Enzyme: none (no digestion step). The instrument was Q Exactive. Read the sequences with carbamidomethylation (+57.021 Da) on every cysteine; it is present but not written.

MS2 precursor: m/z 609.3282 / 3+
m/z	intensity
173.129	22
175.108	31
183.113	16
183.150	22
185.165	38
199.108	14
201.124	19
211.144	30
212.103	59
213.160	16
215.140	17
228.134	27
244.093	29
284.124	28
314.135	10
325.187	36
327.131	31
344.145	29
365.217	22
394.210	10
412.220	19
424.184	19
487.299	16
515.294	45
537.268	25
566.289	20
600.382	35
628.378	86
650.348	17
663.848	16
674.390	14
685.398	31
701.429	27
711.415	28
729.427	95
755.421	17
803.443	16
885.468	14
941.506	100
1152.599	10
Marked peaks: 885.468 y8 | 515.294 b5 | 628.378 b6 | 729.427 b7 | 365.217 b7²⁺ | 941.506 b9 | 1152.599 b11 | 228.134 y2-H2O | 344.145 y3-NH3 | 711.415 b7-H2O | 487.299 a5 | 600.382 a6 | 701.429 a7 | 314.135 int TPD | 325.187 int PNL | 327.131 int DPN | 412.220 int PNLS | 424.184 int PDPN | 537.268 int PDPNL
Interpretation: SARTVITPDPNLSIDQV [probable]
Modified residues: none; Chemical formula: C78H132N22O28; Calculated mass: 1824.9581 Da; Precursor mass error: +2.5 ppm; Share of listed intensity explained: 58%; Residues whose order the peaks leave open: S1-V5, P8-D9, P10-N11, L12-V17